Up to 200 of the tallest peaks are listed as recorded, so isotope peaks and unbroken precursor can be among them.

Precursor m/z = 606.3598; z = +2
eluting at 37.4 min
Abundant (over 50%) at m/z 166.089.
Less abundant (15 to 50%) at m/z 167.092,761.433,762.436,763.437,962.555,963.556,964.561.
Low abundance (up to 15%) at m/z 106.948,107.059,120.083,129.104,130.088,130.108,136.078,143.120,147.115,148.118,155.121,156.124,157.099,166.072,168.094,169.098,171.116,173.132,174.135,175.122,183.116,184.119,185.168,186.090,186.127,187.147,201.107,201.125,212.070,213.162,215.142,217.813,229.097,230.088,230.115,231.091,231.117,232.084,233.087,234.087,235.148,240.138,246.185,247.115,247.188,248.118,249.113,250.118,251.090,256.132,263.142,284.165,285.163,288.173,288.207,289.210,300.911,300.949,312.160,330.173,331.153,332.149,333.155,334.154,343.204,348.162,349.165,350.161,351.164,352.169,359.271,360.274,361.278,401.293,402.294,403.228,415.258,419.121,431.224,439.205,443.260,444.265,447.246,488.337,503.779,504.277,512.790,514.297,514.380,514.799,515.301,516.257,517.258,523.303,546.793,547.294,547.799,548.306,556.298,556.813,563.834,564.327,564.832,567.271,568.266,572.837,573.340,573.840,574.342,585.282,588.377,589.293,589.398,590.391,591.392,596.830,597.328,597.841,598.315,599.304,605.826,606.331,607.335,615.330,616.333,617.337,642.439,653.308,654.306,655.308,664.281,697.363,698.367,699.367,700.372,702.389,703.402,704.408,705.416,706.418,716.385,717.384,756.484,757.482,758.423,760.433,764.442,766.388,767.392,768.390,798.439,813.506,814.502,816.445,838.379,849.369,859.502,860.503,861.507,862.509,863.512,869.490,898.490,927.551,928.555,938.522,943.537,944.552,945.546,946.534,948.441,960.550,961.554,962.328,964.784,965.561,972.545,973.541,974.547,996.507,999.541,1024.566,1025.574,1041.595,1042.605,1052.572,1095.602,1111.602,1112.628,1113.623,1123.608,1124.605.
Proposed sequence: VANNGNQIIIR 0.90
Modifications: none | Chemical formula: C51H90N18O16 | Taxon: Brochothrix thermosphacta | Stretches of unproven order: none
Matched peaks: 143.120 a2+; 171.116 b2+; 175.122 y1+; 285.163 b3+; 288.207 y2+; 289.210 y2+ isotope; 401.293 y3+; 402.294 y3+ isotope; 439.205 b5-NH3+; 512.790 y9-NH3++; 514.380 y4+; 597.841 precursor-NH3++; 642.439 y5+; 756.484 y6+; 757.482 y6+ isotope; 813.506 y7+; 814.502 y7+ isotope; 927.551 y8+; 928.555 y8+ isotope; 1024.566 y9-NH3+; 1025.574 y9-NH3+ isotope; 1041.595 y9+; 1042.605 y9+ isotope; 1095.602 y10-NH3+; 1112.628 y10+; 1113.623 y10+ isotope

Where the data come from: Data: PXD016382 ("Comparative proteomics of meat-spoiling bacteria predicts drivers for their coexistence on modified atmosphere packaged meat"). Conditions of this sample: material: bacterial cells; medium: meat simulation medium; time: exponential growth phase. The sample was digested using trypsin. Recorded with HCD fragmentation (instrument: Q Exactive HF-X).